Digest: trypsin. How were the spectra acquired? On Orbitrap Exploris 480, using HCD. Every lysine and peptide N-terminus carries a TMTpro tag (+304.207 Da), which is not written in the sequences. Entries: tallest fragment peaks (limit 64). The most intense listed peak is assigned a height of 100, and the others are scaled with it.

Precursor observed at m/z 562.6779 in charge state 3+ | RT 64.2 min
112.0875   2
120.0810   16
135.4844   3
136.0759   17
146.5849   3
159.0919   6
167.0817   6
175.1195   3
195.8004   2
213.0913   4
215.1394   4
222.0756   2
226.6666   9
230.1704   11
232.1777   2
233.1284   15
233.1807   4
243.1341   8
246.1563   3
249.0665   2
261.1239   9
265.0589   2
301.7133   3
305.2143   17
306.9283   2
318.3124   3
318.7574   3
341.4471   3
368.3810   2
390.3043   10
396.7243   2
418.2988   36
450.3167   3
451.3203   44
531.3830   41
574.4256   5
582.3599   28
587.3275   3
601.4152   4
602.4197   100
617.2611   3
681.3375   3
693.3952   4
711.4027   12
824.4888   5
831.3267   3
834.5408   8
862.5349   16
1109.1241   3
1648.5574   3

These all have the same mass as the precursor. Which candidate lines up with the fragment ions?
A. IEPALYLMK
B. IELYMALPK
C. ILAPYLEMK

Candidate C. Counting the matched b and y ions gives 3 for A, 2 for B and 8 for C.

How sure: 99%
Fragment matches: {"b3": 602.4197, "y1": 451.3203, "b2": 531.3830, "b1": 418.2988, "y2": 582.3599, "whole tag": 305.2143, "Y immonium": 136.0759, "b5": 862.5349, "int. PY-CO": 233.1284, "y3": 711.4027, "a1": 390.3043, "int. PY": 261.1239, "int. LE": 243.1341, "a5": 834.5408, "a3": 574.4256, "y4": 824.4888, "int. LE-CO": 215.1394, "y3-H2O": 693.3952}